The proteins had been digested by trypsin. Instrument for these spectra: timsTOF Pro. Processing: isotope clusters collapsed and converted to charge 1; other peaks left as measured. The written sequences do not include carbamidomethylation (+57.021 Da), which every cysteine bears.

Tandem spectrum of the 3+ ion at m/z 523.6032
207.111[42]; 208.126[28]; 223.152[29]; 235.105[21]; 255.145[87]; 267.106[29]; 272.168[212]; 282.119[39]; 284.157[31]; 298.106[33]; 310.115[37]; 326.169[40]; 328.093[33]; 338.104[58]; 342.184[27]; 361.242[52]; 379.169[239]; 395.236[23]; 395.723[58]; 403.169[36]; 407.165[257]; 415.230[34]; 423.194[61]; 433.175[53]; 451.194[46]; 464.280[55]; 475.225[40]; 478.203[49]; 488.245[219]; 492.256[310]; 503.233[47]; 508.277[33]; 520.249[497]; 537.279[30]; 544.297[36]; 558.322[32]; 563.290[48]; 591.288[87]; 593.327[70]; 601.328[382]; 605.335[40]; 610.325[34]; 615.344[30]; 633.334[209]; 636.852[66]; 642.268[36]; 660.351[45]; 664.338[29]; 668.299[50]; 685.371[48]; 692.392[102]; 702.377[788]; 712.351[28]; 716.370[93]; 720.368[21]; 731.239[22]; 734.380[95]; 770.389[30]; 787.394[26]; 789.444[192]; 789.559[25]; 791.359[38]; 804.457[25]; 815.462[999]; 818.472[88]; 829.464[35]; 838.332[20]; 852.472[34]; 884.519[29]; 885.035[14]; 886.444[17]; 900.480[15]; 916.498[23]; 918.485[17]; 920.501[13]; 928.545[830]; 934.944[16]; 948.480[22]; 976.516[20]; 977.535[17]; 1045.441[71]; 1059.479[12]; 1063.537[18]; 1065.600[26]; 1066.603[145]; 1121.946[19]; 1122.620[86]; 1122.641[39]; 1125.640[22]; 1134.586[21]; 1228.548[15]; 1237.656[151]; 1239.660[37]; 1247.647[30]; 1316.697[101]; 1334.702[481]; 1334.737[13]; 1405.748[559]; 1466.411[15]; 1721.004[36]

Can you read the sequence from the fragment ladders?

The precursor has m/z 523.6032 and charge 3+, which gives a neutral mass of 1567.788 Da.

y series, read from the C-terminus, starting from water plus a proton (19.018):
y2 272.168: +253.150 = tentatively P + R, order unknown
y4 488.245: +216.077 = tentatively D + T, or E + S, order unknown
y5 601.328: +113.083 = L/I
y6 702.377: +101.049 = T
y7 815.462: +113.085 = L/I
y8 928.545: +113.083 = L/I
y9 1065.600: +137.055 = H
y10 1122.620: +57.020 = G
y11 1237.656: +115.036 = D
y12 1334.702: +97.046 = P
y13 1405.748: +71.046 = A
End of the y ladder to MH+: 163.05 = Y

Together the steps give YAPDGHLLTL[gap 216.077][gap 253.150], with each open stretch written as its mass. Each L may be isoleucine.

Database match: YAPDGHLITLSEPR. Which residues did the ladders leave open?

216.077 = SE (calculated 216.075)
253.150 = PR (calculated 253.154)
The whole peptide comes to 1567.799 Da, against 1567.788 measured.

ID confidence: 99%
Assigned peaks:
- a(2), 207.111
- b(2), 235.105
- y(2)-NH3, 255.145
- y(2), 272.168
- int. DGH, 310.115
- int. PDGH, 407.165
- int. DGHL, 423.194
- y(4), 488.245
- int. PDGHL, 520.249
- y(5), 601.328
- y(11)-H2O(2+), 610.325
- int. PDGHLI, 633.334
- y(6), 702.377
- y(7), 815.462
- y(8), 928.545
- b(10)-H2O, 1063.537
- y(9), 1065.600
- y(10), 1122.620
- y(11), 1237.656
- y(12)-H2O, 1316.697
- y(12), 1334.702
- y(13), 1405.748